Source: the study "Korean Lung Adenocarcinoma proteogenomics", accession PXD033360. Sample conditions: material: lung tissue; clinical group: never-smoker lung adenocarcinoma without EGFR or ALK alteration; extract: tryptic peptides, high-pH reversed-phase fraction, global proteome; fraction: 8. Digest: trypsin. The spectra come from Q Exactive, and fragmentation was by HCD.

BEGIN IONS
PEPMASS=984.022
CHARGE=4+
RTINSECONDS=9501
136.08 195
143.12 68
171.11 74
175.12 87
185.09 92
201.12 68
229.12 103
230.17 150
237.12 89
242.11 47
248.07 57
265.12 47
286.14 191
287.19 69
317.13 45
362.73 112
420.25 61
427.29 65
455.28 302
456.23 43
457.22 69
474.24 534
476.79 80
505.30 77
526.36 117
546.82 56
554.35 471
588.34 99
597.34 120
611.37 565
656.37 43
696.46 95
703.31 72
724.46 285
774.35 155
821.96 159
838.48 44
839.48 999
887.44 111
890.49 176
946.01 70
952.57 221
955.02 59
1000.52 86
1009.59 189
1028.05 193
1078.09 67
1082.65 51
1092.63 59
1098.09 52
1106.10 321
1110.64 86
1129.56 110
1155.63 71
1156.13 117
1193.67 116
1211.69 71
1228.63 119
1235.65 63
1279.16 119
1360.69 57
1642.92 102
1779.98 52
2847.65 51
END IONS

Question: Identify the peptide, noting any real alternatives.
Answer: [TMT6plex]-AAAIGIDLGTTYSC[Carbamidomethyl]VGVFQHGK[TMT6plex]VEIIANDQGNR
Confidence: 99%

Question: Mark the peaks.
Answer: imm Y 136.08, y1+ 175.12, cleaved tag 230.17, int. GID 286.14, int. C[Carbamidomethyl]VG 317.13, y4-H2O+ 456.23, y4-NH3+ 457.22, y4+ 474.24, y6+ 703.31, y7+ 774.35, y13++ 821.96, y8+ 887.44, y14++ 890.49, y15-NH3++ 946.01, y9+ 1000.52, y16++ 1028.05, y18++ 1106.10, y10+ 1129.56, y19++ 1155.63, y19++ M+1 1156.13, y11+ 1228.63, y20++ 1235.65, y21++ 1279.16, y22++ 1360.69, y13+ 1642.92, y14+ 1779.98

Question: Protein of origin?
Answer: Heat shock 70 kDa protein 1A (HSPA1A, P0DMV8), residues 4 to 36.